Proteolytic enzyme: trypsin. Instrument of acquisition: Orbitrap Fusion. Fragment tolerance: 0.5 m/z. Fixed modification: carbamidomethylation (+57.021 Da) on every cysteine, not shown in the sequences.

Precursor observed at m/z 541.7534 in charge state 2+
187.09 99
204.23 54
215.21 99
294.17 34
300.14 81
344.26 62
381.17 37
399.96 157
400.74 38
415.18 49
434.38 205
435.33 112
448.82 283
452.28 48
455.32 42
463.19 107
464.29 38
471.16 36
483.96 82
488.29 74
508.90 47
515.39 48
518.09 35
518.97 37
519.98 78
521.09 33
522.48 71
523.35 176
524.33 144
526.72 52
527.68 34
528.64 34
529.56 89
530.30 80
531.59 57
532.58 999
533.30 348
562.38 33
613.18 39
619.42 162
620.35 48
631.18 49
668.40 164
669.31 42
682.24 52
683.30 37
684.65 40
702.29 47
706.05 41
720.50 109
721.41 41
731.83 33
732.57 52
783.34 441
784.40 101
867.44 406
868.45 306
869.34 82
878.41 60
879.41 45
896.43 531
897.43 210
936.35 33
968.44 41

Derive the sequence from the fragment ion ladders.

The precursor is at m/z 541.7534, its charge is 2+, and its neutral mass is 1081.492 Da.

y series, read from the C-terminus, beginning at water plus a proton (19.018):
y2 294.17: +275.15 = a mass that would fit C(+57.02) + D, or F + K/Q, or K/Q + M(+15.99)
y3 381.17: +87.00 = S
y4 452.28: +71.11 = A
y6 668.40: +216.12 = a mass that would fit D + T, or E + S
y7 783.34: +114.94 = D
y8 896.43: +113.09 = L/I
The whole peptide (MH+) lies 186.07 above the last y ion, matching a mass that would fit W, or A + D, or E + G, or S + V

For the b series, read from the N-terminus and start from a proton (1.007):
b? 187.09: +186.08 = a mass that would fit W, or A + D, or E + G, or S + V
b? 300.14: +113.05 = L/I
b? 415.18: +115.04 = D
b? 530.30: +115.12 = D
b? 631.18: +100.88 = T
b? 702.29: +71.11 = A
b? 936.35: +234.06 = a mass that would fit A + Y, or F + S, or H + P, or M(+15.99) + S
What remains between the final b ion and the whole peptide (MH+, less water)? 128.14 = K/Q

Given the precursor mass, the b ion at 936.35 and the y ion at 294.17 break bonds that are 147.01 apart: F

Sequence with mass gaps: [gap 186.08]LDDTASF(K/Q). Any L could be I.

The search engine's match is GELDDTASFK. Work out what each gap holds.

- GE: calculated 186.064, observed 186.08
The peptide's calculated mass is 1081.493 Da.

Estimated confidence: high
Marked peaks:
- 187.09: b2+
- 294.17: y2+
- 300.14: b3+
- 381.17: y3+
- 415.18: b4+
- 448.82: y8++
- 452.28: y4+
- 530.30: b5+
- 532.58: p-H2O++
- 613.18: b6-H2O+
- 631.18: b6+
- 668.40: y6+
- 669.31: y6+ 13C
- 702.29: b7+
- 783.34: y7+
- 784.40: y7+ 13C
- 878.41: y8-H2O+
- 896.43: y8+
- 897.43: y8+ 13C
- 936.35: b9+